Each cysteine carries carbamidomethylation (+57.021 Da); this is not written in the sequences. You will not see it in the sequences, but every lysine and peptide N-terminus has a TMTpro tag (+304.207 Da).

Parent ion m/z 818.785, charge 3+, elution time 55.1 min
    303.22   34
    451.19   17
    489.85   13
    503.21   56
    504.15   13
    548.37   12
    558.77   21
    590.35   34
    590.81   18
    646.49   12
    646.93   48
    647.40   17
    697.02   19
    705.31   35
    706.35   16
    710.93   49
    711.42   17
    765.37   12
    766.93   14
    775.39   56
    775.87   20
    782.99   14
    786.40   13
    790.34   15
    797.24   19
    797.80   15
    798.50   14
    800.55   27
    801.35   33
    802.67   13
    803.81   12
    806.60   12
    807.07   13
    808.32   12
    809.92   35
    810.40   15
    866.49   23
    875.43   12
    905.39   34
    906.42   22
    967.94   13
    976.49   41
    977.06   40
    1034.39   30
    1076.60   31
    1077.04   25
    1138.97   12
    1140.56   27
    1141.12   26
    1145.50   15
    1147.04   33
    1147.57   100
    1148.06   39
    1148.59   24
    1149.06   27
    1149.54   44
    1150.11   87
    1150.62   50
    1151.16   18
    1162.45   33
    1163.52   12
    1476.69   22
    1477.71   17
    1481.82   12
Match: KQISNLQQ[+0.9840]SISDAEQR 0.95
Explained intensity: 46%
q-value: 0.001
From protein: Keratin, type II cytoskeletal 1 (KRT1, P04264)
Protein positions: 417-432
Organism: Homo sapiens
Residues whose order the peaks leave open: K1-I3, S4-N5, S9-I10, S11-D12, A13-E14
Assignments: 303.22 [y2 +QR], 503.21 [y4 +AE], 705.31 [y6 +SD], 905.39 [y8 +SI], 1034.39 [y9 +Q[+0.9840]], 1162.45 [y10 +Q], 1476.69 [y13 +SNL], 489.85 [b3++ +KQI], 590.35 [b5++ +SN], 646.93 [b6++ +L], 710.93 [b7++ +Q], 775.39 [b8++ +Q[+0.9840]], 875.43 [b10++ +SI], 976.49 [b12++ +SD], 1076.60 [b14++ +AE], 1140.56 [b15++ +Q], 801.35 [y7-NH3], 1145.50 [y10-NH3], 786.40 [y14-H2O++], 809.92 [b9-H2O++], 866.49 [b10-H2O++], 766.93 [b8-NH3++ or b8-H2O++], 504.15 [y4 isotope], 706.35 [y6 isotope], 906.42 [y8 isotope], 1163.52 [y10 isotope], 1477.71 [y13 isotope]

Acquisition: The sample derives from Homo sapiens. Experimental condition: strain: Ramos; material: cells; extract: streptavidin enrichment of probe-labelled proteins (protein-directed ABPP); method: TMT multiplex, MS3, Orbitrap; multiplexed conditions: DMSO or competitors FWG-1A, FWG-1B, FWG-2A, FWG-2B (50 µM, 3 h) followed by alkyne probes FWG-3A, FWG-3B, FWG-4A, FWG-4B (10 µM, 1 h); fraction: 07. The peptides come from proteins digested with trypsin. Fragmentation = CID. Fragment masses are of low resolution, good to about 0.5 m/z.